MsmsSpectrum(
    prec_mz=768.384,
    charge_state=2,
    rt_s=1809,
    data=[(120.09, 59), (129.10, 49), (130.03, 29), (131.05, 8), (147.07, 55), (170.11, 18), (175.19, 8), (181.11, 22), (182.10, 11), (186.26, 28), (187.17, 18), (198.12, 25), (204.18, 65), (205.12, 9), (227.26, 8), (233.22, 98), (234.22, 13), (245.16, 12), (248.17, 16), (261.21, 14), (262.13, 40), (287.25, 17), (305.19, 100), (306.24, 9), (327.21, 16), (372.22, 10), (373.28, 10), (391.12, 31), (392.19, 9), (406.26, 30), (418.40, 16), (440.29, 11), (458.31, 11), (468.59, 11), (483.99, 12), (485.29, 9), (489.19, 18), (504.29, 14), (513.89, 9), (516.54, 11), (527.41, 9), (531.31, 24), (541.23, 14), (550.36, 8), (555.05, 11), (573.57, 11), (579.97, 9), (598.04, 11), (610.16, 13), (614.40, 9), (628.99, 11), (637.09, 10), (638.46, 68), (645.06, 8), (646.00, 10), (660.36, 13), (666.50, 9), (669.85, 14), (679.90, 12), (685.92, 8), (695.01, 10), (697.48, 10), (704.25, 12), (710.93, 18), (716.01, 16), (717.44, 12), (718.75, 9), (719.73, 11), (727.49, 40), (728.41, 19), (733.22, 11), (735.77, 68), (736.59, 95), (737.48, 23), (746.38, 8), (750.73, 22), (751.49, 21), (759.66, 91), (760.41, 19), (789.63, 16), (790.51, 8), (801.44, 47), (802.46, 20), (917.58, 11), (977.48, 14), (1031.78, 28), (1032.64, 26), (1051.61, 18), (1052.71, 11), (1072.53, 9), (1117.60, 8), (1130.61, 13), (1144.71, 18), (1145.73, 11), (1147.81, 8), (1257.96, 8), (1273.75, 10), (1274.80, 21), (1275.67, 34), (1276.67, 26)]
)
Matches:
* NM[+15.9949]EIN[+0.9840]KEELLGTK - fairly high
Modified residues: oxidation on M2 and deamidation on N5; Theoretical neutral mass: 1534.7549 Da; Cleavages seen: 10 of 12; From protein: Small ribosomal subunit protein mS35 (MRPS35, P82673); Taxon: Homo sapiens; Residues the ladder does not order: N1-M2, K6-E7
Matched peaks: 129.10 is y1-18, 147.07 is y1, 245.16 is b2-17, 248.17 is y2, 262.13 is b2, 305.19 is y3, 391.12 is b3, 392.19 is b3 13C, 418.40 is y4, 504.29 is b4, 531.31 is y5, 573.57 is y10^2, 660.36 is y6, 759.66 is prec-18^2, 917.58 is y8, 1274.80 is y11

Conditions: Sample organism: Homo sapiens. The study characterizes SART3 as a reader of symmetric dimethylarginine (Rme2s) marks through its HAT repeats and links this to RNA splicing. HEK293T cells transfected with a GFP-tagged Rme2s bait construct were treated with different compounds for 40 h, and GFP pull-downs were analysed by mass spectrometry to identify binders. Conditions of this sample: strain: HEK293T; material: cells; extract: GFP-Trap immunoprecipitation. enzyme=trypsin. Recorded with HCD fragmentation (instrument: Orbitrap Fusion). Fragment masses are of low resolution, good to about 0.5 m/z.